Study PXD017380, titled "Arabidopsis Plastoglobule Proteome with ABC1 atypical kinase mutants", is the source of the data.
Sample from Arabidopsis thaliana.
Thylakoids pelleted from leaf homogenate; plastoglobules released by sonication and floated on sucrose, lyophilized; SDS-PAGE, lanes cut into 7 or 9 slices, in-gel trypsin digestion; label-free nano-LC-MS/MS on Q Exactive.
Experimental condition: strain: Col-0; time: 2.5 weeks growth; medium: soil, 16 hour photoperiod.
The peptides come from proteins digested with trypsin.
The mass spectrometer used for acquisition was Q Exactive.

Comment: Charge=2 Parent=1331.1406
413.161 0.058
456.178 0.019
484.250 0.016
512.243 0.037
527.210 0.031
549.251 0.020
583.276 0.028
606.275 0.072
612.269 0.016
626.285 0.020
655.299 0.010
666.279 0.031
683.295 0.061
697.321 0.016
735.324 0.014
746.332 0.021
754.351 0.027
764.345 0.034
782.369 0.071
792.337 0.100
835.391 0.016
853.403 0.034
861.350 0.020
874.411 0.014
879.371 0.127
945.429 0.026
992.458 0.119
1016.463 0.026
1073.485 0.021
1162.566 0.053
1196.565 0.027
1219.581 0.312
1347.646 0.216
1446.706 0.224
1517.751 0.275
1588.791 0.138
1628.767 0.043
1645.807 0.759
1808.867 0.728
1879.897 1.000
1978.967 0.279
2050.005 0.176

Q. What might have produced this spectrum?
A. GVNPDEAVAYGAAVQGGILSGEGGDETK [almost certain]

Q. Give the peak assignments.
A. 549.251: y(5), 606.275: y(6), 735.324: y(7), 792.337: y(8), 879.371: y(9), 992.458: y(10), 1162.566: y(12), 1219.581: y(13), 1347.646: y(14), 1446.706: y(15), 1517.751: y(16), 1588.791: y(17), 1645.807: y(18), 1808.867: y(19), 1879.897: y(20), 1978.967: y(21), 2050.005: y(22), 612.269: b(6), 683.295: b(7), 782.369: b(8), 853.403: b(9), 1016.463: b(10), 1073.485: b(11), 861.350: y(9)-H2O, 1628.767: y(18)-NH3, 666.279: b(7)-NH3, 764.345: b(8)-H2O, 835.391: b(9)-H2O, 583.276: int. PDEAVA

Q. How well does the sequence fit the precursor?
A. Error +3.8 ppm vs. calculated m/z 1331.1356.

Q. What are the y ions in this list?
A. y5, y6, y7, y8, y9, y10, y12, y13, y14, y15, y16, y17, y18, y19, y20, y21 and y22.

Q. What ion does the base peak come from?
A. m/z 1879.897 corresponds to y(20), i.e. the last 20 residues (AYGAAVQGGILSGEGGDETK), charge 1+.